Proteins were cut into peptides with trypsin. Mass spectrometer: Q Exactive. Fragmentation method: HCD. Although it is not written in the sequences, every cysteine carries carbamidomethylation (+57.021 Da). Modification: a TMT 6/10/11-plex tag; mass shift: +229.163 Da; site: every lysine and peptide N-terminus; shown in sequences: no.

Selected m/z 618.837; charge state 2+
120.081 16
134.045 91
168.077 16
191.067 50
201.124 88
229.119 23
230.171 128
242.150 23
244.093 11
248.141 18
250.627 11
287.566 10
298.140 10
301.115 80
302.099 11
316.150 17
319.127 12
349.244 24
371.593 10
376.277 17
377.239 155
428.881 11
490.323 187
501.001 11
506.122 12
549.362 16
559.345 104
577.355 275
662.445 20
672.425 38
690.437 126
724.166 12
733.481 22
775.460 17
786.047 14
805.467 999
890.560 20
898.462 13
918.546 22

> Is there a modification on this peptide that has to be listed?
No, there is none to report.

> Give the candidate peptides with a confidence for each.
FLSLDLQGD (confidence 99%)

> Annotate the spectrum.
120.081: immonium F
134.045: y1
191.067: y2
201.124: int LS
229.119: int LD
230.171: tag ion
242.150: int LQ
298.140: int SLD-H2O
301.115: y3-H2O
302.099: y3-NH3
316.150: int SLD
319.127: y3
349.244: a1
377.239: b1
490.323: b2
549.362: a3
559.345: b3-H2O
577.355: b3
662.445: a4
672.425: b4-H2O
690.437: b4
805.467: b5
890.560: a6
918.546: b6

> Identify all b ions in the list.
b1, b2, b3, b4, b5 and b6.

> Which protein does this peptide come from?
Liver carboxylesterase 1 (CES1, P23141), residues 303 to 311.

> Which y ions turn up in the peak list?
y1, y2 and y3.